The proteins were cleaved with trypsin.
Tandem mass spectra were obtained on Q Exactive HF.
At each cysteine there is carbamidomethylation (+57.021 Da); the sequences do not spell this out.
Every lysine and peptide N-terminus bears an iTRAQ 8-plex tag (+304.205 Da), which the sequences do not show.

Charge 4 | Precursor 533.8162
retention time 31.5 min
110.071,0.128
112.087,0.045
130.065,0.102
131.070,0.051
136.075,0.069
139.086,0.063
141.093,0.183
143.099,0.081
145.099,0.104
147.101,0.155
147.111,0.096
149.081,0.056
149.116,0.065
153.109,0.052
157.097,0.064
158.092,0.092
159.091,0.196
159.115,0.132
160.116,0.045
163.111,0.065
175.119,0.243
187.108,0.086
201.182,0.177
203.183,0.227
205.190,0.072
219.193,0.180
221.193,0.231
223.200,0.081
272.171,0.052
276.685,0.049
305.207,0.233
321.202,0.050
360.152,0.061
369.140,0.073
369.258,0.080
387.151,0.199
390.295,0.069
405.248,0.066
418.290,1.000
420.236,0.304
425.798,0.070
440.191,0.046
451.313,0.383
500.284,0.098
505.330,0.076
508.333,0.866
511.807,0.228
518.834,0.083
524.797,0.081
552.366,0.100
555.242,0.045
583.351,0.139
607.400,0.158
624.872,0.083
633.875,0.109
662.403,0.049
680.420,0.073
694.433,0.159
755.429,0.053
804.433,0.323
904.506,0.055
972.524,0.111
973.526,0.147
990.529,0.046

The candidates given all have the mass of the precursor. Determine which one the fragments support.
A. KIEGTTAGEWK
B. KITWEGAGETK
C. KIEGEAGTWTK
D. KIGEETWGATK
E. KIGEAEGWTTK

It's D: KIGEETWGATK. The matched b and y ions number 4 for A, 7 for B, 7 for C, 10 for D and 6 for E.

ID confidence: 99%
Fragment matches: 159.09: immonium W, 276.69: y2 2+, 369.26: b1 2+, 425.80: b2 2+, 451.31: y1, 518.83: b4 2+, 552.37: y2, 583.35: b5 2+, 624.87: b6-H2O 2+, 633.88: b6 2+, 662.40: y4-H2O, 680.42: y4, 755.43: b8 2+